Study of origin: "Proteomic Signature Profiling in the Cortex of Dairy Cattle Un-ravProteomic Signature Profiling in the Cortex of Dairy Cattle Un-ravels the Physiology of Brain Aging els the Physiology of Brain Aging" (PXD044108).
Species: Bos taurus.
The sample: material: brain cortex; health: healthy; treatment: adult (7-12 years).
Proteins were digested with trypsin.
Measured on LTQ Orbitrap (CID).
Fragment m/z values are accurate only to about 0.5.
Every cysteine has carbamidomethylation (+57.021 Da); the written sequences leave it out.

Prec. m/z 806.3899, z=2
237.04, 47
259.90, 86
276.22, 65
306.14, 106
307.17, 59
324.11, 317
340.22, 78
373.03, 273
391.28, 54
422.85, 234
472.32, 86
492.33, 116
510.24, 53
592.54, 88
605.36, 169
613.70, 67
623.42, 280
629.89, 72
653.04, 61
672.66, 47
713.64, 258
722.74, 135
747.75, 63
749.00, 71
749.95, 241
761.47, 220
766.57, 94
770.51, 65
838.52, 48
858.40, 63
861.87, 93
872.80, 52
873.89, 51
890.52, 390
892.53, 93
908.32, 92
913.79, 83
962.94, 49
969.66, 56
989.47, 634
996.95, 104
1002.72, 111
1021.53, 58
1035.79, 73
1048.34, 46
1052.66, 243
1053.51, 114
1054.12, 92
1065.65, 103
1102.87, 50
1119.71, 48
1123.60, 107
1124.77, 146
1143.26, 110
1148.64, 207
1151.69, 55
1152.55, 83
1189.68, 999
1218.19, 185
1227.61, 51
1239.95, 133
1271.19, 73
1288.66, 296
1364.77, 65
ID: DAHVSIVEECVPEK, probability 99%
Modified residues: only the fixed ones | Calculated mass: 1610.7610 Da | Explained intensity: 46% | Bonds covered: 10 of 13 | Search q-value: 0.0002 | Taxon: Bos taurus | Measured neutral mass: 1610.765 Da
Explained peaks:
237.04, 47 "?"
259.90, 86 "?"
276.22, 65 "y2+"
306.14, 106 "b3-H2O+"
307.17, 59 "?"
324.11, 317 "b3+"
340.22, 78 "?"
373.03, 273 "?"
391.28, 54 "?"
422.85, 234 "?"
472.32, 86 "y4+"
492.33, 116 "b5-H2O+"
510.24, 53 "b5+"
592.54, 88 "?"
605.36, 169 "b6-H2O+"
613.70, 67 "?"
623.42, 280 "b6+"
629.89, 72 "?"
653.04, 61 "?"
672.66, 47 "?"
713.64, 258 "y12++"
722.74, 135 "?"
747.75, 63 "?"
749.00, 71 "y13++"
749.95, 241 "?"
761.47, 220 "y6+"
766.57, 94 "?"
770.51, 65 "?"
838.52, 48 "?"
858.40, 63 "?"
861.87, 93 "?"
872.80, 52 "?"
873.89, 51 "?"
890.52, 390 "y7+"
892.53, 93 "?"
908.32, 92 "?"
913.79, 83 "?"
962.94, 49 "?"
969.66, 56 "?"
989.47, 634 "y8+"
996.95, 104 "?"
1002.72, 111 "?"
1021.53, 58 "?"
1035.79, 73 "?"
1048.34, 46 "?"
1052.66, 243 "?"
1053.51, 114 "?"
1054.12, 92 "?"
1065.65, 103 "?"
1102.87, 50 "?"
1119.71, 48 "?"
1123.60, 107 "?"
1124.77, 146 "?"
1143.26, 110 "?"
1148.64, 207 "?"
1151.69, 55 "?"
1152.55, 83 "?"
1189.68, 999 "y10+"
1218.19, 185 "?"
1227.61, 51 "?"
1239.95, 133 "?"
1271.19, 73 "?"
1288.66, 296 "y11+"
1364.77, 65 "?"